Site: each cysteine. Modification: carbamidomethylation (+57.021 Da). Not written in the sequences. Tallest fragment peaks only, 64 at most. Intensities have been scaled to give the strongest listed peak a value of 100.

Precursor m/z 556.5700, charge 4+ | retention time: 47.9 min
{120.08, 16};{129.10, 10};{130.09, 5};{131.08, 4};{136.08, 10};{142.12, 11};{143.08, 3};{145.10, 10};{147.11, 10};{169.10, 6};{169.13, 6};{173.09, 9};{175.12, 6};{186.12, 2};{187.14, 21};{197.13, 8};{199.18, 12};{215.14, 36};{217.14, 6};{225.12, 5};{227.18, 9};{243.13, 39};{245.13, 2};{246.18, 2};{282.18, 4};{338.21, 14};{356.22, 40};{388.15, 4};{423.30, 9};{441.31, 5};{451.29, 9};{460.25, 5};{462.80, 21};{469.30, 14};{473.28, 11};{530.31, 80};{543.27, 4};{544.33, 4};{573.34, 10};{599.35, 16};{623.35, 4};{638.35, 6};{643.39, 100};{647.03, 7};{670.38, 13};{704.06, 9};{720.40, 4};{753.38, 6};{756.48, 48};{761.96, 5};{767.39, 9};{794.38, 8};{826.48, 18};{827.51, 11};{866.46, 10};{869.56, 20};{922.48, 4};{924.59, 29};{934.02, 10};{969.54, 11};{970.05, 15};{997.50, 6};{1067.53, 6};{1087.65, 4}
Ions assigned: 147.11 [y1] | 246.18 [y2] | 924.59 [y9] | 462.80 [y9++] | 1087.65 [y10] | 544.33 [y10++] | 761.96 [y14++] | 826.48 [y15++] | 934.02 [y17++] | 969.54 [y18++] | 670.38 [y19+++] | 704.06 [y20+++] | 215.14 [b2] | 129.10 [y1-H2O] | 130.09 [y1-NH3] | 197.13 [b2-H2O] | 187.14 [a2] | 282.18 [int PAL] | 460.25 [int KYPA] | 136.08 [imm(Y)] | 970.05 [y18++ iso1]
Proposed peptide: ITAASQEHGLKYPALIGNLVK
Confidence in the match: 99%
Formula: C101H167N27O29; Calculated monoisotopic mass: 2222.2423 Da; Matched intensity: 29%; Organism: Homo sapiens; Order not fixed by the main ion series: S5-Q6, H8-K11, P13-L19

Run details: Organism of origin: Homo sapiens. The enzyme used for digestion was trypsin. Method used for fragmentation: HCD.